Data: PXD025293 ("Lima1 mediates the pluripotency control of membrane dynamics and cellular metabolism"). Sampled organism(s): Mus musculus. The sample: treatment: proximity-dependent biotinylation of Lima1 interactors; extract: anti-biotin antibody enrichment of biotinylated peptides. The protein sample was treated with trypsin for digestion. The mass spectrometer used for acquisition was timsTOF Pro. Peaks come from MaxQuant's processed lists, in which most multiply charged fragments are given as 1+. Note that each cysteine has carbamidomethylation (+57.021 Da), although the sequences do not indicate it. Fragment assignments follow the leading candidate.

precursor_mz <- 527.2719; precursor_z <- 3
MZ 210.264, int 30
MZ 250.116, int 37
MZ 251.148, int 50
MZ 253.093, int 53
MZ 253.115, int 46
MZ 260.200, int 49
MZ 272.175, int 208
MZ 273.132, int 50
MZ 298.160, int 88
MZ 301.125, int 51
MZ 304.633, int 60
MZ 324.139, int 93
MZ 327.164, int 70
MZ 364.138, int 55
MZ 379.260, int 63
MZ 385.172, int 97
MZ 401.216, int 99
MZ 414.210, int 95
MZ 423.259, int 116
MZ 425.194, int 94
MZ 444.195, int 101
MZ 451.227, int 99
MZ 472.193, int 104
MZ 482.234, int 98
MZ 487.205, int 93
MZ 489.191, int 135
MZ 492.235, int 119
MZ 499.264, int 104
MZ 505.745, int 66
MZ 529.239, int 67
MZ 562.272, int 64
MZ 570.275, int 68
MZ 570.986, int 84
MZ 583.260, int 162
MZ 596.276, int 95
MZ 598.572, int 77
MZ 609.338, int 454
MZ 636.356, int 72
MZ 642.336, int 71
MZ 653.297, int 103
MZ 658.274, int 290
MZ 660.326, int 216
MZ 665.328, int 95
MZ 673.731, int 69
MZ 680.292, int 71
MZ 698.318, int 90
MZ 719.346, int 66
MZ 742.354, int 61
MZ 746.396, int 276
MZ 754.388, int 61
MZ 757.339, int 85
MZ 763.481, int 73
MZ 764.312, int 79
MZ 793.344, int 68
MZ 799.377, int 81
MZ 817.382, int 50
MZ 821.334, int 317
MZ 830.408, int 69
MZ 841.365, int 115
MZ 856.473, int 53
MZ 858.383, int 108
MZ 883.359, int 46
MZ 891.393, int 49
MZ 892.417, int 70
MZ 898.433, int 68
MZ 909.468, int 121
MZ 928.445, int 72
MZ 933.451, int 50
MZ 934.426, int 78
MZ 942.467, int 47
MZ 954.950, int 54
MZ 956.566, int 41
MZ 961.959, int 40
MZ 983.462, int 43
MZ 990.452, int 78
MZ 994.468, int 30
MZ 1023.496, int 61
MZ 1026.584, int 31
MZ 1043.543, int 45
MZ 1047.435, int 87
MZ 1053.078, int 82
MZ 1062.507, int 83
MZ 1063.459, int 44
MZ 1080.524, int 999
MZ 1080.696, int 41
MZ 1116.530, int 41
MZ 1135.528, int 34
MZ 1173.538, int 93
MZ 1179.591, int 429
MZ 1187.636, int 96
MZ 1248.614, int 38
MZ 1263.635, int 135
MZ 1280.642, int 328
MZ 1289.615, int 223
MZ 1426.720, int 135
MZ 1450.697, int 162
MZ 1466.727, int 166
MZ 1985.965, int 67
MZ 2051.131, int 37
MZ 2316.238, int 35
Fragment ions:
ion	m/z
y8	1080.524
y4	609.338
y9	1179.591
y10	1280.642
y5	746.396
a2	272.175
y11	1466.727
y6	909.468
y3	423.259
GNYH internal	472.193
b3	401.216
YHW internal	487.205
b9-H2O++	570.275
y7	1023.496
b7-NH3	817.382
y2	260.200
Suggested sequence: LWTVGNYHWYLK (very strong, 99%)
Modifications: none
Molecular formula: C79H106N18O17
Calculated mass: 1578.7983 Da
Error: -2.8 ppm
Intensity explained: 34%
Bond coverage: 10 of 11
Protein match: Elongator complex protein 1 (Elp1, Q7TT37)
Residues: 322-333
Taxon: Mus musculus
Precursor neutral mass: 1578.794 Da